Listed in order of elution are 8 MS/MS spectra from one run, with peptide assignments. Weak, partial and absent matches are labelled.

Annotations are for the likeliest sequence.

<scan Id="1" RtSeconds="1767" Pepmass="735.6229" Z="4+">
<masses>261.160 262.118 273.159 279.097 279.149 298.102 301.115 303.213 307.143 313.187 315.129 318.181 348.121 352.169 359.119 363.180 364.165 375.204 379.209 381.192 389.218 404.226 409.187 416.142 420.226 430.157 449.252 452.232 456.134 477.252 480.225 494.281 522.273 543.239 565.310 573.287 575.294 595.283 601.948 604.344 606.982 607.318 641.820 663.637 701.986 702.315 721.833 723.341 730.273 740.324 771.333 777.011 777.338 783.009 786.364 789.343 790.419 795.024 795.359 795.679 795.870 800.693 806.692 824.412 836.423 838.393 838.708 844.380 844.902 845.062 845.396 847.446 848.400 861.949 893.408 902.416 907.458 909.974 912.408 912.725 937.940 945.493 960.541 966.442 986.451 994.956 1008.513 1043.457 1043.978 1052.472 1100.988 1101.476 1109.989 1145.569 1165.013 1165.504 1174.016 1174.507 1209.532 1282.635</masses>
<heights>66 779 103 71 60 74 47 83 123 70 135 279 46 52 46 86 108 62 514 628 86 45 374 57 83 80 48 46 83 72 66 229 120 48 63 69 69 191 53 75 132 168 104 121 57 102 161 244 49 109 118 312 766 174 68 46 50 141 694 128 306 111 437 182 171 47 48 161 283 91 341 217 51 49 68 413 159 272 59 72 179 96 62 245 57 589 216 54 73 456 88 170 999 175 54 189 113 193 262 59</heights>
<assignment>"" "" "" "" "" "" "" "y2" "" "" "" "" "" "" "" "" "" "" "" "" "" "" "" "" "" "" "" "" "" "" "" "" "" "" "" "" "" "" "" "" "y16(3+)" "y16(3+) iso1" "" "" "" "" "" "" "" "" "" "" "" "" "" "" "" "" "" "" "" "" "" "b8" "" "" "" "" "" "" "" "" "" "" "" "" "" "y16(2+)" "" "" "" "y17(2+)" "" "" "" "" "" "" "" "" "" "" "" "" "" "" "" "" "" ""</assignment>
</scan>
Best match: SPLPSEVNPEAPSGLDQLFDKATQDKR
How sure: toss-up, 60%
Also possible: other (toss-up, 40%)
Another precursor seems to contribute: GFGFIAQDDGGADVFC[Carbamidomethyl]HHTAIQTDGFR (4+), giving b3 262.118, y3 379.209, b4 409.187, b5 522.273, y5 595.283, y6 723.341, y7 836.423, y8 907.458, y9 1008.513, y10 1145.569, y11 1282.635

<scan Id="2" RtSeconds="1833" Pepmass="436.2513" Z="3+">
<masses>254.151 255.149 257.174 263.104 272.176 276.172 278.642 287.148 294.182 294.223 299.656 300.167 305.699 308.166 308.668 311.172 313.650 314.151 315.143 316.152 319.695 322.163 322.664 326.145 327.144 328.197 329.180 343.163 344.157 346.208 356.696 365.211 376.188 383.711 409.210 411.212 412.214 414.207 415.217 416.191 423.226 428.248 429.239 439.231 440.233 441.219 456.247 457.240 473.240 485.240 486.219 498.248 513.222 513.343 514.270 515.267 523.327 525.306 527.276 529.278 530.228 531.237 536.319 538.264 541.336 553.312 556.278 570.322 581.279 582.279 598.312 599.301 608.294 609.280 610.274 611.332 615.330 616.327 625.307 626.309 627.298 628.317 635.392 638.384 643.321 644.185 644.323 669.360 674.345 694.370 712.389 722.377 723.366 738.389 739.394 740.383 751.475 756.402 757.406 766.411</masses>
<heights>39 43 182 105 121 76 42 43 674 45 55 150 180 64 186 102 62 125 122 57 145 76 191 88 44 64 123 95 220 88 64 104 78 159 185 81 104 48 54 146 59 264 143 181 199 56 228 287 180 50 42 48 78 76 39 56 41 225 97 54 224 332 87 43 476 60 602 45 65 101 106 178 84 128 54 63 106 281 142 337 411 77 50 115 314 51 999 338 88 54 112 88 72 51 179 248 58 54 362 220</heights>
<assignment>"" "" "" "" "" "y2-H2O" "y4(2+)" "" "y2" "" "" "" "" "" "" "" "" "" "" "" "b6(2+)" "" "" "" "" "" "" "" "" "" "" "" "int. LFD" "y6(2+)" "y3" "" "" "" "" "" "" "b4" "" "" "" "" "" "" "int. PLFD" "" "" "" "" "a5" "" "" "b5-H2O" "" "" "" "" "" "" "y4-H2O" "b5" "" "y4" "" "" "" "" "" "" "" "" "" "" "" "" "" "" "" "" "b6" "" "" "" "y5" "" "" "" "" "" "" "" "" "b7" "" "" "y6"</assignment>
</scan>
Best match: LKGELPLFDFK
How sure: near certain, 99%
Mods: none; Monoisotopic mass: 1305.7333 Da; Backbone bonds with an ion: 6 of 10; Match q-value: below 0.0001

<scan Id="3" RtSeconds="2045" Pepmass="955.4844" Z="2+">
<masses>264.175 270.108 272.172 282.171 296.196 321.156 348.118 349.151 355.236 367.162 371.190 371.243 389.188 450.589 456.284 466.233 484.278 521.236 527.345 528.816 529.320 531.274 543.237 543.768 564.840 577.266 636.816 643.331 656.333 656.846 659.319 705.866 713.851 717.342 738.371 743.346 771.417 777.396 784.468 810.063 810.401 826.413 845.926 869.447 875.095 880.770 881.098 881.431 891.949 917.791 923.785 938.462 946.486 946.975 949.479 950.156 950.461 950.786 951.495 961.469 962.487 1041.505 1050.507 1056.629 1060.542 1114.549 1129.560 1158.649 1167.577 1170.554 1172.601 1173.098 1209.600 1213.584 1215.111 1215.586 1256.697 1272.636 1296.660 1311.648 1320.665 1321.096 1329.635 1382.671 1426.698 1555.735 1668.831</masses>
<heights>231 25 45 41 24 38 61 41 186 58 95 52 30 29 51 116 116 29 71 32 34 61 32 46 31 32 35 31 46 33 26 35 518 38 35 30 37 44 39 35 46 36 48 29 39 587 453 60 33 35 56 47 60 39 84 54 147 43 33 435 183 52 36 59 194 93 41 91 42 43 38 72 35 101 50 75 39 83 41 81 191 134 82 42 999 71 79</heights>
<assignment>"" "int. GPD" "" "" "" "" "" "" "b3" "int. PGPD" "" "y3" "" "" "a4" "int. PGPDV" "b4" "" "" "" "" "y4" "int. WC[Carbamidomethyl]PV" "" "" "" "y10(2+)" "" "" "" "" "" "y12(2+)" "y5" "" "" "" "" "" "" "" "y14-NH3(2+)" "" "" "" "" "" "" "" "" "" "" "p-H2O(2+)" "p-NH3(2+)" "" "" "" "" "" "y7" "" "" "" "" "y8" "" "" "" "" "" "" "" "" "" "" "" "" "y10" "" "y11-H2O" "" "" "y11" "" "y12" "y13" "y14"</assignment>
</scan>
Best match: LQLEPGPDVPFWC[Carbamidomethyl]PVR
How sure: near certain, 99%
Mods: carbamidomethylation on C13; Monoisotopic mass: 1908.9556 Da; Backbone bonds with an ion: 10 of 15; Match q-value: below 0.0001

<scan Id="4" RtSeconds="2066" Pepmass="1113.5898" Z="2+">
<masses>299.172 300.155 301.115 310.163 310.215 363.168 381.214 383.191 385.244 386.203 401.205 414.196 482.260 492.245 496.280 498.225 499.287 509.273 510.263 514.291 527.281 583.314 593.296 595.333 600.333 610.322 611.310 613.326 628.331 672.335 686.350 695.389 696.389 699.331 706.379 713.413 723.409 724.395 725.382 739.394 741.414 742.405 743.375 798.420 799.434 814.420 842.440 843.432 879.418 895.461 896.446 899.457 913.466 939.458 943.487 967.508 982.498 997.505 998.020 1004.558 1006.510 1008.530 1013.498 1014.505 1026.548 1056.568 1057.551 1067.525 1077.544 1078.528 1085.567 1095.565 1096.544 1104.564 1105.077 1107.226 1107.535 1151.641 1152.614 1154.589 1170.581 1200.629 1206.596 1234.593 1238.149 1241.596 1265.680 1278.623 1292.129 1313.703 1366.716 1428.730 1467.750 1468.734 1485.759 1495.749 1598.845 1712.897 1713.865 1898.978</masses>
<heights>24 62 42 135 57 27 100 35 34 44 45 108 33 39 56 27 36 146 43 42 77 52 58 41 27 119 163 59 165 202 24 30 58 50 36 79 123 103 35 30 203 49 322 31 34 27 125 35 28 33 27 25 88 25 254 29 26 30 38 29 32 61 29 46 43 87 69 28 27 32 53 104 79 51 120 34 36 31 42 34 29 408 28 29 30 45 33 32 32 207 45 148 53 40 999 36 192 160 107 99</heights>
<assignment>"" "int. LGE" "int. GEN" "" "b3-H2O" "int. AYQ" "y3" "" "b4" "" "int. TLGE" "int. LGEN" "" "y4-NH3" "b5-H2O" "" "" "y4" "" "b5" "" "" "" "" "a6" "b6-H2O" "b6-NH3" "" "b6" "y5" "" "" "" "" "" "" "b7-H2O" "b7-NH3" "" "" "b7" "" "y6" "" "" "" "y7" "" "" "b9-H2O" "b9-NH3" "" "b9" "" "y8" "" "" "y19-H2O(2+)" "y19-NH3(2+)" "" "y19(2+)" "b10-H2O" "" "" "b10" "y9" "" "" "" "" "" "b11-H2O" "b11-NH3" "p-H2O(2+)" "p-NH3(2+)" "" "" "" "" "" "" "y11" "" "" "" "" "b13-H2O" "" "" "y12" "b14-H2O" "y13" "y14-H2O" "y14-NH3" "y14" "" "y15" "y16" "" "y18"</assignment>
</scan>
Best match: LTLGENIGDLSGLTVAYQAYK
How sure: near certain, 99%
Mods: none; Monoisotopic mass: 2225.1580 Da; Backbone bonds with an ion: 16 of 20; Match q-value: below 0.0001

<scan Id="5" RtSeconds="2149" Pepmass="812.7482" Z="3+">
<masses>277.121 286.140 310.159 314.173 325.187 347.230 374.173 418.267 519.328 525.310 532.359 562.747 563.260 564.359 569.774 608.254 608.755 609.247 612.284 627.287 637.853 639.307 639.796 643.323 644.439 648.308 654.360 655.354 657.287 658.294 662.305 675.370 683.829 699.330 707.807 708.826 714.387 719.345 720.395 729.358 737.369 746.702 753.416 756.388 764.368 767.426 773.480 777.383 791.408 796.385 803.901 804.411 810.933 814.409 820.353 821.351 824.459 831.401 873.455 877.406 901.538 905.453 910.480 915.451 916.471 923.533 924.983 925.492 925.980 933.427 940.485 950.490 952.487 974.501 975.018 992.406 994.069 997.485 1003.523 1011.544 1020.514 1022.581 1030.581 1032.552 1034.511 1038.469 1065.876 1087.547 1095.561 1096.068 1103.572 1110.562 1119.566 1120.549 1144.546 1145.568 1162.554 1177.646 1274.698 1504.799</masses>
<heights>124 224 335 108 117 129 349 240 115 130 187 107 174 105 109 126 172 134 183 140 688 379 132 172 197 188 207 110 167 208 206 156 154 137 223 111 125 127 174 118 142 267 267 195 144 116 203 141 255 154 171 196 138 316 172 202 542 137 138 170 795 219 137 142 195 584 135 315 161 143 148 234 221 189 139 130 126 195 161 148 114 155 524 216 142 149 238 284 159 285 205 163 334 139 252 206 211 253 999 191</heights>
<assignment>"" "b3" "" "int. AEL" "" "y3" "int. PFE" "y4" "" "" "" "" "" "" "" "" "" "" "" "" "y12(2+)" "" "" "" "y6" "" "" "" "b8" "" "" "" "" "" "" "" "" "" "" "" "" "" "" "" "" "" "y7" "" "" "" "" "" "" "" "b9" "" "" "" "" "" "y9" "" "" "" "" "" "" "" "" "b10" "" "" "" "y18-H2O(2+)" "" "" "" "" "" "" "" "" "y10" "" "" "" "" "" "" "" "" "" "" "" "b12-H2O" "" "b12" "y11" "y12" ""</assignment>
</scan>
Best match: GLDGGADAYLTQPFEGAELIATVK
How sure: near certain, 99%
Mods: none; Monoisotopic mass: 2435.2220 Da; Backbone bonds with an ion: 12 of 23; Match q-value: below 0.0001

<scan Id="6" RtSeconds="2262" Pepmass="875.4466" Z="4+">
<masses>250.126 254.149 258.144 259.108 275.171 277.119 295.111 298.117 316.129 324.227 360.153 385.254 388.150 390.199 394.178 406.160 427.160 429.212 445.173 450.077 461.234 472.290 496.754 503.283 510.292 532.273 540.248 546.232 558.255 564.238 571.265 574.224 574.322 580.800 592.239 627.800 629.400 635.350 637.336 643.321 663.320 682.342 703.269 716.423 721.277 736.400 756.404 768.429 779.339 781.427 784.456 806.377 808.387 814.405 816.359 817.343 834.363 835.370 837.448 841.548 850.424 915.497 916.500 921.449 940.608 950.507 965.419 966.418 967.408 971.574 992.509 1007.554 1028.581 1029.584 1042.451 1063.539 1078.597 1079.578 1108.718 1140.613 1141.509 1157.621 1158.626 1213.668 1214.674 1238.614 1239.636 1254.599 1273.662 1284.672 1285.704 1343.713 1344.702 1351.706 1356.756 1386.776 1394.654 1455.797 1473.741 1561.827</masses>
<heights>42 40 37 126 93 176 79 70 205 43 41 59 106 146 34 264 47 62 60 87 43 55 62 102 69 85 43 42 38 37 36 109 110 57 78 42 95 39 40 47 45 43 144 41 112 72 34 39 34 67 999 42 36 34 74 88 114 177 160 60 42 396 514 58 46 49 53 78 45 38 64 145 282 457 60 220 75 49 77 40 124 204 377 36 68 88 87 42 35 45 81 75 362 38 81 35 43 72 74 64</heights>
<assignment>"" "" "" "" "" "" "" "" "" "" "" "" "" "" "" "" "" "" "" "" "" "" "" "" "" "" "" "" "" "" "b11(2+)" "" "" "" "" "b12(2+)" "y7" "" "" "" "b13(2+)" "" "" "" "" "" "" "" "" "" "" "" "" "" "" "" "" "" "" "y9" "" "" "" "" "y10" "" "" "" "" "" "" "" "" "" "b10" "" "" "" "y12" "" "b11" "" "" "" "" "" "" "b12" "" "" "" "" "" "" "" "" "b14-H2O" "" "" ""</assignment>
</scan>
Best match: [Gln->pyro-Glu]-QSYQMGHGAVVIASITSC[Carbamidomethyl]TNTSNPAVLVGAGILAK
How sure: toss-up, 60%
Also possible: other (toss-up, 40%)
Another precursor seems to contribute: EFEWELMPLALDQK (2+), giving y2 275.171, b2 277.119, y3 390.199, b3 406.160, y4 503.283, y5 574.322, b4 592.239, y7 784.456, y8 915.497, y9 1028.581, y10 1157.621, y11 1343.713

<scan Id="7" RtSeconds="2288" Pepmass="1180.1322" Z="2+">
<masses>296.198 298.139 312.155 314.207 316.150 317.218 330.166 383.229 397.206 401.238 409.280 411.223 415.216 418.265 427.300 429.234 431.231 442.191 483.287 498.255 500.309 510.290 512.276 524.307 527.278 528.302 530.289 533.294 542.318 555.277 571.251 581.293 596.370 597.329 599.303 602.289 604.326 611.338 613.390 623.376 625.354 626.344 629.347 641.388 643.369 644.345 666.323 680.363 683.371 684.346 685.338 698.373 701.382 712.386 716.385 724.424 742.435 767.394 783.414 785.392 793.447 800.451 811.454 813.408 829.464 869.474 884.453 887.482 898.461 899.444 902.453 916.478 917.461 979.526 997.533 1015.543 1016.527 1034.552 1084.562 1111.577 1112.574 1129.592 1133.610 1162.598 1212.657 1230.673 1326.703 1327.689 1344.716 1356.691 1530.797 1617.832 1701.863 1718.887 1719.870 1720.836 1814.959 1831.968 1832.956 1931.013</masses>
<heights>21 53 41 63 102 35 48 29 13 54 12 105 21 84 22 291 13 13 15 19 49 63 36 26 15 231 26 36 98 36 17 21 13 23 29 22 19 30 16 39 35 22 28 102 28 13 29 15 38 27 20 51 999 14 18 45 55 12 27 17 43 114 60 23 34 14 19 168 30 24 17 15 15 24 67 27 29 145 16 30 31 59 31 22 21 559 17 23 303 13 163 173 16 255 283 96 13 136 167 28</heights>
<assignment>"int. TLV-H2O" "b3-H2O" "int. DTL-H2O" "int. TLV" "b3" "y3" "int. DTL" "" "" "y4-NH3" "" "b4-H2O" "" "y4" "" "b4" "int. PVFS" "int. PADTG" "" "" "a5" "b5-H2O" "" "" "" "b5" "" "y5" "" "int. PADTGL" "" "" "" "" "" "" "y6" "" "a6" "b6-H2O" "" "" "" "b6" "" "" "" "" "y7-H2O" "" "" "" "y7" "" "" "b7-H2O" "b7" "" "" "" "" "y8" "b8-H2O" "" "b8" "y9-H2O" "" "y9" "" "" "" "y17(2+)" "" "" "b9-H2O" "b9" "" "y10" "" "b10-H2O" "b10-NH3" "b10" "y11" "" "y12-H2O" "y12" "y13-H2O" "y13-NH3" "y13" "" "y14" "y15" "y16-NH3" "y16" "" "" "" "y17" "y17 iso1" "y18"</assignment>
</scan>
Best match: VDTLVITSWNPVFSVPADTGLK
How sure: near certain, 99%
Mods: none; Monoisotopic mass: 2358.2471 Da; Backbone bonds with an ion: 17 of 21; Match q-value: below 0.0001

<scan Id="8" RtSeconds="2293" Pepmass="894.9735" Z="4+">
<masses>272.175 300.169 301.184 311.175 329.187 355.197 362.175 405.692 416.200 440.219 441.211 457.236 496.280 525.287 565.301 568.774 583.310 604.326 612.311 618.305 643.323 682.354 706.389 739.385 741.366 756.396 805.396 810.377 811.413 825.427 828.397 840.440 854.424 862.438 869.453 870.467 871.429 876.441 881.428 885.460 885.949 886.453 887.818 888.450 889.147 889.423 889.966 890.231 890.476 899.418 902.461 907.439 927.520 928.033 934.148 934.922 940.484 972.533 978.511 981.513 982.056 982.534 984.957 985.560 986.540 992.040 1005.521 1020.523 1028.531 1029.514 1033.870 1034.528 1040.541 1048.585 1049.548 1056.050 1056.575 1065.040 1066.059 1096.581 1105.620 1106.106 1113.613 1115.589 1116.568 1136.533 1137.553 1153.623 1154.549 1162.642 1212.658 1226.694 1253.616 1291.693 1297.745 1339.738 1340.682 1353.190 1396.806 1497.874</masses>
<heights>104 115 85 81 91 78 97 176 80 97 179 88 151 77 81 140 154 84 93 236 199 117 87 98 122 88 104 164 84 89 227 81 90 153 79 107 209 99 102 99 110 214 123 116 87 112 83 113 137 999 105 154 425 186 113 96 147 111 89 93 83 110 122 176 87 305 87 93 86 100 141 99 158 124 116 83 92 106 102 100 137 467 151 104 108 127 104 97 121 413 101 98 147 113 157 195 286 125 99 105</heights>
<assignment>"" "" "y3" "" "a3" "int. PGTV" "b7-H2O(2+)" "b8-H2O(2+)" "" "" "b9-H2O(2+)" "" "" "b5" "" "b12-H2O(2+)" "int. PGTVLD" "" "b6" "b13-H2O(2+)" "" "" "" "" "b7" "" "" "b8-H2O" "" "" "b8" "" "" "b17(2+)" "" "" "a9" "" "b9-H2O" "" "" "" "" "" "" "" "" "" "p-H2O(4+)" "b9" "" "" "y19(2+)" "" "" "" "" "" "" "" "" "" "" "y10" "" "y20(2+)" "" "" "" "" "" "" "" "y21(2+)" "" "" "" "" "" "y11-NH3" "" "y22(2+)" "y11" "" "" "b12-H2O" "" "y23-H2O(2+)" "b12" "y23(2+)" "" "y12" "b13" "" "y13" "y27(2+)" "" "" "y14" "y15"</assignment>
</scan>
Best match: RAEPASESAPGTVLDIEGDALTVALQGGDLTLKGPK
How sure: near certain, 99%
Mods: none; Monoisotopic mass: 3575.8683 Da; Backbone bonds with an ion: 18 of 35; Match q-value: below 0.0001; Protein match: Non-ribosomal peptide synthetase (MXAN_2796, Q1D8L0); Protein positions: 248-283

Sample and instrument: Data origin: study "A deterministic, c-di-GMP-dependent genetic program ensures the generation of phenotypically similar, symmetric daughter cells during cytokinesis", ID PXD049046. This one is from Myxococcus xanthus. Sample details: material: cells; treatment: biotin 100 µM and cephalexin 35 µg/ml; time: 4 h; medium: 1% CTT liquid medium; extract: streptavidin enrichment of biotinylated proteins, on-bead tryptic digest. The proteins were cleaved with trypsin. For these measurements the instrument was Orbitrap Exploris 480 and fragmentation was done by HCD.